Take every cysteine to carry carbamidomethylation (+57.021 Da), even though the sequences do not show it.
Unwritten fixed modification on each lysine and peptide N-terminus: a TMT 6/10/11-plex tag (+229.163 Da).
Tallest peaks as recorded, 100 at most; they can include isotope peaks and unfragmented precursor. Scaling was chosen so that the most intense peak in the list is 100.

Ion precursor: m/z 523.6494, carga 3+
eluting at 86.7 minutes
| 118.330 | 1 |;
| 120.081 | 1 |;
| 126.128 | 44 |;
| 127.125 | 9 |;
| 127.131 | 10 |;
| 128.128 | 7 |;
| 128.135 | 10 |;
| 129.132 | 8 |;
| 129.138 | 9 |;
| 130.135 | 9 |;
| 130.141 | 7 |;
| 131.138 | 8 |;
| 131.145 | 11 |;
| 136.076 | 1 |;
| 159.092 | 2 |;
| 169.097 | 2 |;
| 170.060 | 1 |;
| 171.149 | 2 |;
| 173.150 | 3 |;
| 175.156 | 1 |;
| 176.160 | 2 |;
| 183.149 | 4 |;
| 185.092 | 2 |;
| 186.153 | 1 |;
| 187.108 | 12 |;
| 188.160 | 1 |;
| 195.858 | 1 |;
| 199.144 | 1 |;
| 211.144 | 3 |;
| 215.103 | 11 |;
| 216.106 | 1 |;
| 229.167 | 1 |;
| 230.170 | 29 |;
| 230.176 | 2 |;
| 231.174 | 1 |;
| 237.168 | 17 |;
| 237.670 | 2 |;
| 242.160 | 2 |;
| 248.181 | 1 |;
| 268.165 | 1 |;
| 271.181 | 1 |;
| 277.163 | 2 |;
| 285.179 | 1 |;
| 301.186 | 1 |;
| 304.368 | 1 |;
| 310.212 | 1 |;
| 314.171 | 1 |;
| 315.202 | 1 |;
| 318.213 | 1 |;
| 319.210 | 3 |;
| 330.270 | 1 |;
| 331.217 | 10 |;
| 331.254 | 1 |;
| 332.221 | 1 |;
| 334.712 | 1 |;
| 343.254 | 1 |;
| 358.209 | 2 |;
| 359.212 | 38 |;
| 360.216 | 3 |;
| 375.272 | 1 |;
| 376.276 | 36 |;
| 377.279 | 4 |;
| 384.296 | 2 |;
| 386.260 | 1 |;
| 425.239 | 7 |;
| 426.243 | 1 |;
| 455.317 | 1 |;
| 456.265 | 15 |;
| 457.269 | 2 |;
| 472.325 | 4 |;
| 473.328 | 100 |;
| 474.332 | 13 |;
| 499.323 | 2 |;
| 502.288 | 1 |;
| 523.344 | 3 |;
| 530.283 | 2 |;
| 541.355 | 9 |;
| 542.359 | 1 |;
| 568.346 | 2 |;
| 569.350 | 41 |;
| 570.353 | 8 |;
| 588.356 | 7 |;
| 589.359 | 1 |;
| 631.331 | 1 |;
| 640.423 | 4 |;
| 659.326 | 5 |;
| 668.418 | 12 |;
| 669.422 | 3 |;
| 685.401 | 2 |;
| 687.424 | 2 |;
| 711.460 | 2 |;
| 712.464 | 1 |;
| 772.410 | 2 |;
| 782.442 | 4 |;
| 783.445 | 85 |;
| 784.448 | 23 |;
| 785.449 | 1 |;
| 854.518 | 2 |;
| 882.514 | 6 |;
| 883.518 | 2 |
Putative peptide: EPLVDVVDPK
Conf.: 99%
Elemental formula: C66[13C]8H123N13[15N]2O21
Theoretical neutral mass: 1567.9227 Da
Intensity explained: 90%
Backbone bonds with an ion: 9 of 9
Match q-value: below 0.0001
Source protein: Protein arginine N-methyltransferase 1 (PRMT1, Q99873)
Residues: 234-243
Neutral mass: 1567.926 Da
Ions assigned: 376.276 y1; 473.328 y2; 237.168 y2²⁺; 588.356 y3; 687.424 y4; 359.212 b1; 456.265 b2; 569.350 b3; 668.418 b4; 783.445 b5; 882.514 b6; 455.317 y2-H2O; 331.217 a1; 541.355 a3; 640.423 a4; 854.518 a6; 171.149 VV-CO internal; 183.149 PL-CO internal; 187.108 VD-CO internal; 199.144 VV internal; 211.144 PL internal; 215.103 VD internal; 310.212 PLV internal; 314.171 VDV internal; 425.239 PLVD internal; 230.170 whole tag; 126.128 tag reporter; 127.125 tag reporter; 127.131 tag reporter; 128.128 tag reporter; 128.135 tag reporter; 129.132 tag reporter; 129.138 tag reporter; 130.135 tag reporter; 130.141 tag reporter; 131.138 tag reporter; 131.145 tag reporter; 216.106 VD internal M+1; 231.174 whole tag M+1; 237.670 y2²⁺ M+1; 332.221 a1 M+1; 360.216 b1 M+1; 377.279 y1 M+1; 426.243 PLVD internal M+1; 457.269 b2 M+1; 474.332 y2 M+1; 542.359 a3 M+1; 570.353 b3 M+1; 589.359 y3 M+1; 669.422 b4 M+1; 784.448 b5 M+1; 785.449 b5 M+2; 883.518 b6 M+1

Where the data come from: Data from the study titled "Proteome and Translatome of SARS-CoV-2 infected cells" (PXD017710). Derived from Homo sapiens. The sample: run type: fraction series; material: cells; fraction: 3. Protein cleavage by trypsin. Mass spectrometer Q Exactive HF, fragmentation HCD.